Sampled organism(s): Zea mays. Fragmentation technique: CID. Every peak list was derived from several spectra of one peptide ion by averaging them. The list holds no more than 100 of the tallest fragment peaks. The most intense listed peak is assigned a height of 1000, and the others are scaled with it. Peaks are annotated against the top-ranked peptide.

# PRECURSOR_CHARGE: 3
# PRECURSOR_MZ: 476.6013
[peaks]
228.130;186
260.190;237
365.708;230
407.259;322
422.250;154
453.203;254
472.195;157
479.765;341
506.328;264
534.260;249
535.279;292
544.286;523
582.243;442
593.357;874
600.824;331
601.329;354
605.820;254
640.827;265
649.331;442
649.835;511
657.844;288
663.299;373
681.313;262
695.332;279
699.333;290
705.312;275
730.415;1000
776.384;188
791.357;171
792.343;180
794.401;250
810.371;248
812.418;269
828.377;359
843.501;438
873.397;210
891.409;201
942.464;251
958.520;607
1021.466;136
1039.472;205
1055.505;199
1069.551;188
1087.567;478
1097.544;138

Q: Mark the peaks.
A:
  228.13 b2
  260.19 y2
  365.71 y6^2
  407.26 y3
  422.25 y7^2
  453.20 int DLHS
  472.20 int NLED
  479.77 y8^2
  506.33 y4
  535.28 y9-H2O^2
  544.29 y9^2
  593.36 y5
  600.82 y10^2
  601.33 y10^2 M+1
  649.33 y11-NH3^2
  649.84 y11-NH3^2 M+1
  657.84 y11^2
  730.42 y6
  843.50 y7
  958.52 y8
  1069.55 y9-H2O
  1087.57 y9

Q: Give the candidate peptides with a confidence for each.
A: LNLEDLHSVFLK [confident]

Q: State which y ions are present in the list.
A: y2, y3, y4, y5, y6, y7, y8, y9, y10 and y11.

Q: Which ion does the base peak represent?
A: You are looking at y6 at m/z 730.415, which corresponds to the last 6 residues (HSVFLK), charge 1+.

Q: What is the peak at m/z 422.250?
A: m/z 422.250 is labelled y7^2, which refers to the last 7 residues (LHSVFLK), charge 2+.

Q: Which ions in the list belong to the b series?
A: b2.